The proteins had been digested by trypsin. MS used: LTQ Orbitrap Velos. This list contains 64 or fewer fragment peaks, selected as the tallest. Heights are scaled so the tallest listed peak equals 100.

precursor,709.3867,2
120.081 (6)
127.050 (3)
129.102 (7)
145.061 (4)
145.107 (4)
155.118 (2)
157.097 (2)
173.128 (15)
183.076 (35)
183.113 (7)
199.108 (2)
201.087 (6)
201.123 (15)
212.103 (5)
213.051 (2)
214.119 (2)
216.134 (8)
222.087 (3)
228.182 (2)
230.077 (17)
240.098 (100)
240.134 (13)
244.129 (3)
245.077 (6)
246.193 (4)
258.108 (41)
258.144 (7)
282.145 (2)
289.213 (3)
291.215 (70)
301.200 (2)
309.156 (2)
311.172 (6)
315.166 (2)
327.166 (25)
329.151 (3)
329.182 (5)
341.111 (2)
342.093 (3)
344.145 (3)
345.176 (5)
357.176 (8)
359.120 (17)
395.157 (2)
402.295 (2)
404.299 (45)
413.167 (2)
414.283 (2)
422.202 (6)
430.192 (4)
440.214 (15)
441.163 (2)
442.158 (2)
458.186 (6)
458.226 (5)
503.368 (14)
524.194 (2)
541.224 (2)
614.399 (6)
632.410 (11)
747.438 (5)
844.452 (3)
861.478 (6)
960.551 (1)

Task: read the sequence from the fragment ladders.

The precursor has m/z 709.3867 and charge 2+, which gives a neutral mass of 1416.759 Da.

y series (read from the C-terminus; start 19.018, water plus a proton):
y1 291.215: +272.197 = K(+144.10)
y2 404.299: +113.084 = L/I
y3 503.368: +99.069 = V
y4 632.410: +129.042 = E
y5 747.438: +115.028 = D
y6 861.478: +114.040 = N
y7 960.551: +99.073 = V
From: last y ion; to: whole peptide (MH+); difference: 457.22 = an unassigned stretch

b-ion series, N-terminus onward, starting at 1.007 (a proton):
b2 201.087: +200.080 = a gap, perhaps A + E
b3 258.108: +57.021 = G
b4 357.176: +99.068 = V
b5 458.226: +101.050 = T

Reading, N- to C-terminus: <gap 200.080>GVTVNDEVLK[+144.1021] (unresolved stretches are given as masses). L stands for leucine or isoleucine, which have the same mass.

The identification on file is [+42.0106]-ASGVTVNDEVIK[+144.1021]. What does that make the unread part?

- [+42.0106]-AS: calculated 200.080, observed 200.080
The whole peptide comes to 1416.758 Da, against 1416.759 measured.

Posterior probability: 99%
Marked peaks:
* 291.215 = y1+
* 404.299 = y2+
* 503.368 = y3+
* 632.410 = y4+
* 747.438 = y5+
* 861.478 = y6+
* 960.551 = y7+
* 201.087 = b2+
* 258.108 = b3+
* 357.176 = b4+
* 458.226 = b5+
* 614.399 = y4-H2O+
* 844.452 = y6-NH3+
* 183.076 = b2-H2O+
* 240.098 = b3-H2O+
* 440.214 = b5-H2O+
* 329.182 = a4+
* 127.050 = int. SG-H2O
* 129.102 = int. GV-CO
* 145.061 = int. SG
* 157.097 = int. GV
* 173.128 = int. VT-CO
* 183.113 = int. VT-H2O
* 201.123 = int. VT
* 214.119 = int. VN
* 230.077 = int. ND
* 240.134 = int. GVT-H2O
* 244.129 = int. SGV
* 245.077 = int. DE
* 258.144 = int. GVT
* 315.166 = int. TVN
* 341.111 = int. NDE-H2O
* 344.145 = int. DEV
* 345.176 = int. SGVT
* 359.120 = int. NDE
* 430.192 = int. TVND
* 458.186 = int. VNDE